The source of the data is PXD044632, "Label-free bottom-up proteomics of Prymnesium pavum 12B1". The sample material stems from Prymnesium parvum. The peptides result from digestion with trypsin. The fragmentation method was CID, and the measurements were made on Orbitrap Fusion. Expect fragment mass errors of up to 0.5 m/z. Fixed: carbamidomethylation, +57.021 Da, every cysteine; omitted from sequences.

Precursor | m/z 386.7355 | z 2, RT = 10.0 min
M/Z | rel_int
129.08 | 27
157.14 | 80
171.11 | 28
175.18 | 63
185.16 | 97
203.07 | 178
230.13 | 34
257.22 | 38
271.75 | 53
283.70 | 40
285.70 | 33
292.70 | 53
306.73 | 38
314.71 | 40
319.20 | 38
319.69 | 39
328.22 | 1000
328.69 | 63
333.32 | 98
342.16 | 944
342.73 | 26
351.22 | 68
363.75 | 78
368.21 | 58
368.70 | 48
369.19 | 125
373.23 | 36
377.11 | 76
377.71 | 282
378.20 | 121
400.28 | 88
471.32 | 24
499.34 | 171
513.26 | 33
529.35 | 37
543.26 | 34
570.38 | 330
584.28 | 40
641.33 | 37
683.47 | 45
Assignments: 203.07: y2+ +LA | 373.23: y4+ +VA | 400.28: b3+ +RKD | 499.34: b4+ +V | 570.38: b5+ +A | 683.47: b6+ +L | 342.16: b6++ | 185.16: y2-H2O+ | 333.32: b6-H2O++ | 129.08: a1+ | 377.71: precursor-H2O++
Proposed peptide: RKDVALA - 0.98
Modifications: none
Precursor mass error: -5.0 ppm
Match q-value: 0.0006
Source protein: Glutamine synthetase (AB1Y20_018970, A0AB34JR10)
Location: 392-398
Protein's organism: Prymnesium parvum
Neutral mass: 771.456 Da